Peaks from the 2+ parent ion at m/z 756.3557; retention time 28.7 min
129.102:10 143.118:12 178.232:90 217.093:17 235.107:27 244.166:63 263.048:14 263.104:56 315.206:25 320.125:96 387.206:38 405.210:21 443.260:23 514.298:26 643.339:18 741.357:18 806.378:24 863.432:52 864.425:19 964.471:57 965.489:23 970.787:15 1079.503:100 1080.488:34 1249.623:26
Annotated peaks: 244.17 (y2) | 315.21 (y3) | 443.26 (y5) | 514.30 (y6) | 643.34 (y7) | 863.43 (y9) | 964.47 (y10) | 1079.50 (y11) | 1249.62 (y13) | 263.10 (b2) | 320.13 (b3) | 129.10 (y1-H2O) | 235.11 (a2)
Suggested sequence: FDGLDTGYEAGAAPK
Conf.: 99%
Not ruled out: none in contention
Modifications: none; Elemental formula: C67H98N16O24; Error: +1.9 ppm; Share of listed intensity explained: 64%; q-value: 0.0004; Protein: Uncharacterized protein (I4F81_005392, A0ACC3BY80); Residues: 406-420; Observed mass: 1510.697 Da; Order not fixed by the main ion series: F1-D2, G7-Y8, G11-A12, P14-K15

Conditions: Sample organism: Pyropia haitanensis. The study asks how the intertidal red alga Neoporphyra haitanensis responds at the protein level to desiccation and rehydration cycling. Thalli were air-dried to set relative water contents and then rehydrated. These runs compare fully hydrated thalli with thalli dried to 5% relative water content, using label-free proteomics. The sample: material: thalli; treatment: desiccation to 5% relative water content. Proteins were digested with trypsin. Recorded with HCD fragmentation (instrument: Orbitrap Fusion Lumos).